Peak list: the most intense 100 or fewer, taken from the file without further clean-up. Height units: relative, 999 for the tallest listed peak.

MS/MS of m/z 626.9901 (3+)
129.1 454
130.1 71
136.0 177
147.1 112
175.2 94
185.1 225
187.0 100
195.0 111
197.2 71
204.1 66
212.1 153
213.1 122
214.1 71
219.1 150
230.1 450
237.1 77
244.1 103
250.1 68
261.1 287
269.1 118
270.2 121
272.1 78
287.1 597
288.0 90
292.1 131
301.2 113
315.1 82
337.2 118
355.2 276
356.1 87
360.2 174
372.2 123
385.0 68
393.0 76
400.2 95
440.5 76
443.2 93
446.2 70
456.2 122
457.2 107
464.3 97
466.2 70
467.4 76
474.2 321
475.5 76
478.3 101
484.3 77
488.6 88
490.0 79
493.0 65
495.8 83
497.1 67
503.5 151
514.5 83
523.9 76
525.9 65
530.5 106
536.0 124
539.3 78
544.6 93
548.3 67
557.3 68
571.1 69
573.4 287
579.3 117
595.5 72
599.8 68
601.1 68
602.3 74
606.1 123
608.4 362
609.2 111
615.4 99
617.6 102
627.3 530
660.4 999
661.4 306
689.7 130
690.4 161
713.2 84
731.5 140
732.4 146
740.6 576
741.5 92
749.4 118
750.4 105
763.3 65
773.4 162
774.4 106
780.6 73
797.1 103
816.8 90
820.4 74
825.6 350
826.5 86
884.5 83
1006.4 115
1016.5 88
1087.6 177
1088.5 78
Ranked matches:
- DNGLTYKADQISVNVGGK, high, 99%
Chemical formula: C80H131N23O29
Theoretical neutral mass: 1877.9483 Da
Precursor mass error: +0.1 ppm
Matched intensity: 46%
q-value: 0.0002
Order not shown by the fragments: D1-N2, T5-Y6, D9-Q10
Annotation: 129.1 y1-H2O; 136.0 Imm-Y; 147.1 y1; 204.1 y2; 212.1 b2-H2O; 230.1 b2; 244.1 y3-NH3; 261.1 y3; 269.1 b3-H2O; 287.1 b3; 360.2 y4; 372.2 a4; 400.2 b4; 474.2 y5; 573.4 y6; 608.4 y12^2; 660.4 y7; 661.4 y7 isotope; 740.6 y14^2; 773.4 y8; 797.1 y15^2; 825.6 y16^2; 1016.5 y10; 1087.6 y11

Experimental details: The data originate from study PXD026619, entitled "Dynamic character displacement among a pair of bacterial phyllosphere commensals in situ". Species listed for the study: Rhizobium sp. Leaf68 and Sphingomonas sp. Leaf257. Enzymatic digestion was performed using trypsin. Mass spectrometer Orbitrap Fusion, fragmentation HCD. MS2 resolution: low (0.5 m/z tolerance).